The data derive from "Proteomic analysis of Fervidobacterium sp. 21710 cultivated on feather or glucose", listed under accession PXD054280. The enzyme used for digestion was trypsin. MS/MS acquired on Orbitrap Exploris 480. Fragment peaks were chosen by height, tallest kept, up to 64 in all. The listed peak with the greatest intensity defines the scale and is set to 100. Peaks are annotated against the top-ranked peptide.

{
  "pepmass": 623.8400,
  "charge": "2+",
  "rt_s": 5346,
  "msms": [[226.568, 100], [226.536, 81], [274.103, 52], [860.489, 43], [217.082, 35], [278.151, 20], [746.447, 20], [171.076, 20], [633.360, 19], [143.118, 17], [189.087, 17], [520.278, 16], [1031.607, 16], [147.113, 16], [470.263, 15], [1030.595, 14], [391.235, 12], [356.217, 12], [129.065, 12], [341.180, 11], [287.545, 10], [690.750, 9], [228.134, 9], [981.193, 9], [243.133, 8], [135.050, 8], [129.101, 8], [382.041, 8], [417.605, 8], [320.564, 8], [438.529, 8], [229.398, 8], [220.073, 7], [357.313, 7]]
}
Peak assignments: 274.103 (b3), 860.489 (y7), 217.082 (b2), 278.151 (y2), 746.447 (y6), 633.360 (y5), 189.087 (a2), 520.278 (y4), 1031.607 (y9 isotope), 147.113 (y1), 470.263 (int NLIE), 1030.595 (y9), 391.235 (y3), 356.217 (int LIE), 129.101 (y1-H2O)
Putative peptide: TDGLNLIELMK
Assignment confidence: 99%
Molecular formula: C54H95N13O18S | Calculated mass: 1245.6639 Da | Precursor error: +1.3 ppm | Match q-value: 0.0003 | Residues the ladder does not order: T1-D2